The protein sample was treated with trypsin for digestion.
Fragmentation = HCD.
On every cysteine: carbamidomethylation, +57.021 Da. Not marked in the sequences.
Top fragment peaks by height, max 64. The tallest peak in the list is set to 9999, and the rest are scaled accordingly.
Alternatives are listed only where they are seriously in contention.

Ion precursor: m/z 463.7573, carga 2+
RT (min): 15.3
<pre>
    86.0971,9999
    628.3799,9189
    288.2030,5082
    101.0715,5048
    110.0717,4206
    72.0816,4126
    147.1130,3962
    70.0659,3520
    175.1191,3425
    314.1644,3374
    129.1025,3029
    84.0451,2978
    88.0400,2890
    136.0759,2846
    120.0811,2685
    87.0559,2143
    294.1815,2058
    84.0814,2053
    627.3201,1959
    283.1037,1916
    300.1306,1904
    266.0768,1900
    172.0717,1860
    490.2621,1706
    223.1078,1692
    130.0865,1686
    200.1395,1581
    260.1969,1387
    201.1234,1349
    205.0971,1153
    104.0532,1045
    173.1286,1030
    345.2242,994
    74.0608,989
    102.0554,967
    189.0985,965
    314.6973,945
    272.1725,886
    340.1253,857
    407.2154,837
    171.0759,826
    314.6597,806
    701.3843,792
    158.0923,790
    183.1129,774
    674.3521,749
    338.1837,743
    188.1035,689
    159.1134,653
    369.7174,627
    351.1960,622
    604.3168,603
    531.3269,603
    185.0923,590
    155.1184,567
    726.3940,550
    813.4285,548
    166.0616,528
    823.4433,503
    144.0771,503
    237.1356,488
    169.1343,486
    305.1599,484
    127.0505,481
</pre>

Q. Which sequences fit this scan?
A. LSVHSDLR
Probability: 99%

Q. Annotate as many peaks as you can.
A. 72.0816 -> imm(V), 86.0971 -> imm(L/I), 88.0400 -> imm(D), 110.0717 -> imm(H), 158.0923 -> y1-NH3, 173.1286 -> a2, 175.1191 -> y1, 183.1129 -> b2-H2O, 201.1234 -> b2, 288.2030 -> y2, 305.1599 -> y5-H2O^2, 314.1644 -> y5^2, 340.1253 -> int(HSD), 407.2154 -> y7^2, 490.2621 -> y4, 627.3201 -> y5, 726.3940 -> y6, 813.4285 -> y7